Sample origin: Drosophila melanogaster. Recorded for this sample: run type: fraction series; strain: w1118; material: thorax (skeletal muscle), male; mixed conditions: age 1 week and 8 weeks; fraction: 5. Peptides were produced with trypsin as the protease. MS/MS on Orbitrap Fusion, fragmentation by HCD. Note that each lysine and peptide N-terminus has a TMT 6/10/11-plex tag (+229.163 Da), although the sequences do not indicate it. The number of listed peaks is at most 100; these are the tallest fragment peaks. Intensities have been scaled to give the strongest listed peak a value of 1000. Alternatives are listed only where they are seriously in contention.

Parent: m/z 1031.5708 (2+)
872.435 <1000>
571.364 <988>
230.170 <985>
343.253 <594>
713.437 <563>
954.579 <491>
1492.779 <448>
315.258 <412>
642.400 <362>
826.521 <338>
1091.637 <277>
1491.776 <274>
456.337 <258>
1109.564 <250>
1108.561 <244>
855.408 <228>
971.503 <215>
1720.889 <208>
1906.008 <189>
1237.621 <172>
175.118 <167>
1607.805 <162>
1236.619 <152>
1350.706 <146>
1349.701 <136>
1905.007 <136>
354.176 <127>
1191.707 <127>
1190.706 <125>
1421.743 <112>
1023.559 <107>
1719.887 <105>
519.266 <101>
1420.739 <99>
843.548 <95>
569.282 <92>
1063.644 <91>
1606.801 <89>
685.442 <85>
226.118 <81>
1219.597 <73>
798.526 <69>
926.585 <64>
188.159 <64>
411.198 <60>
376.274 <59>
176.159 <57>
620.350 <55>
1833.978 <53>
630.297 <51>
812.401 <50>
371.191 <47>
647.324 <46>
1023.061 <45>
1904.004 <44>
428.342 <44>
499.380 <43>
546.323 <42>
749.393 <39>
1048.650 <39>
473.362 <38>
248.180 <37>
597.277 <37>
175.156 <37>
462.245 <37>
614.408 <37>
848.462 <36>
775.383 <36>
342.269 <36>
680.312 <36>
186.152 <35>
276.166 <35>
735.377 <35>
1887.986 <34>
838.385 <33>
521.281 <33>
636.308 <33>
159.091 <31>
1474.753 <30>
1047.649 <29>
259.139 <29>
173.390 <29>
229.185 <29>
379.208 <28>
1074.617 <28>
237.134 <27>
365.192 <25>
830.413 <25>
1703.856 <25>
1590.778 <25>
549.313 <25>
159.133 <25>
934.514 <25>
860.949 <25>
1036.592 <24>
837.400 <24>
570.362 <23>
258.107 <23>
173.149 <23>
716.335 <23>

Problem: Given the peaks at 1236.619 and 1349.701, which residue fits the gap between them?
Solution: Gap of 113.082 observed, consistent with residue mass 113.084 for leucine or isoleucine (L/I).

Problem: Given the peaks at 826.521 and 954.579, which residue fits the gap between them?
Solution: They sit 128.058 apart, and that matches glutamine (Q) (residue mass 128.059).

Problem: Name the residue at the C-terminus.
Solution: Arginine (R)

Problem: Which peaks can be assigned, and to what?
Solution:
ion	m/z
Imm-W	159.091
y1	175.118
PQ internal	226.118
whole tag	230.170
HV internal	237.134
DAA internal	258.107
y2-NH3	259.139
y2	276.166
a1	315.258
b1	343.253
PQQ internal	354.176
QHV internal	365.192
LDAA internal	371.191
LQH internal	379.208
PQQG internal	411.198
a2	428.342
b2	456.337
y3	462.245
y4	519.266
b8(2+)	546.323
b3	571.364
PQQGW internal	597.277
a4	614.408
y5-NH3	630.297
b4	642.400
y5	647.324
a5	685.442
b5	713.437
y6	775.383
a6	798.526
b6	826.521
y7-NH3	855.408
y7	872.435
a7	926.585
b7	954.579
y8	971.503
parent-NH3(2+)	1023.061
parent-NH3(2+)+i	1023.559
a8	1063.644
b8-NH3	1074.617
b8	1091.637
y9	1108.561
y9+i	1109.564
b9	1190.706
b9+i	1191.707
y10-NH3	1219.597
y10	1236.619
y10+i	1237.621
y11	1349.701
y11+i	1350.706
y12	1420.739
y12+i	1421.743
y13-NH3	1474.753
y13	1491.776
y13+i	1492.779
y14	1606.801
y14+i	1607.805
y15	1719.887
y15+i	1720.889

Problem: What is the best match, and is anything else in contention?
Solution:
1. ILDAALQHVPQQGWTR, 99%